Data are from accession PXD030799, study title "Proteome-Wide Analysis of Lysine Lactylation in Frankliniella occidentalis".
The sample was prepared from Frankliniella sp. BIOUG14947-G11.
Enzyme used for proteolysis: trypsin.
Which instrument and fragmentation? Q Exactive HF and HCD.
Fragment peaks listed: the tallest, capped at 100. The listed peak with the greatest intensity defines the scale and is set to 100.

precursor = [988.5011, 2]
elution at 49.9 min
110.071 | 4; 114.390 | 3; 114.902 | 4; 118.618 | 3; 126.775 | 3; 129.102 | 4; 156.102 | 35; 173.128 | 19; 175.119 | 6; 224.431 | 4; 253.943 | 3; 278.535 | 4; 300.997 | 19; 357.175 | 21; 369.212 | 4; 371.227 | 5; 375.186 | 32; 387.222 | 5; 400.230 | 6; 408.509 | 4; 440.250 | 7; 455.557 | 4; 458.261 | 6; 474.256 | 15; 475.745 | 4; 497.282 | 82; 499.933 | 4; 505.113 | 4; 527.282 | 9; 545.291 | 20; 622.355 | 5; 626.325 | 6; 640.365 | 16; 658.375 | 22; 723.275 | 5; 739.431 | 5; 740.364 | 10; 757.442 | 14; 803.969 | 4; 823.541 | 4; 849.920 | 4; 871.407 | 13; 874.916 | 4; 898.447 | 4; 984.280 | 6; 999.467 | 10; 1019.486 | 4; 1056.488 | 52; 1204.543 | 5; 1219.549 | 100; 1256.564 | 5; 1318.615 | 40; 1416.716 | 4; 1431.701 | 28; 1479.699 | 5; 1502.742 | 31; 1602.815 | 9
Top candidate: SSK[Lactyl]VALVYGQMNEPPGAR [90%]
Modifications: lactylation on K3
Chemical formula: C85H138N24O28S
Share of listed intensity explained: 74%
Annotated peaks: 175.12 y1; 357.18 b3-H2O; 369.21 int(SK[Lactyl]V-H2O); 371.23 int(K[Lactyl]VA); 375.19 b3; 387.22 int(SK[Lactyl]V); 400.23 y4; 458.26 int(SK[Lactyl]VA); 474.26 b4; 497.28 y5; 527.28 b5-H2O; 545.29 b5; 626.33 y6; 640.37 b6-H2O; 658.38 b6; 739.43 b7-H2O; 740.36 y7; 757.44 b7; 871.41 y8; 999.47 y9; 1056.49 y10; 1219.55 y11; 1318.62 y12; 1431.70 y13; 1479.70 b13; 1502.74 y14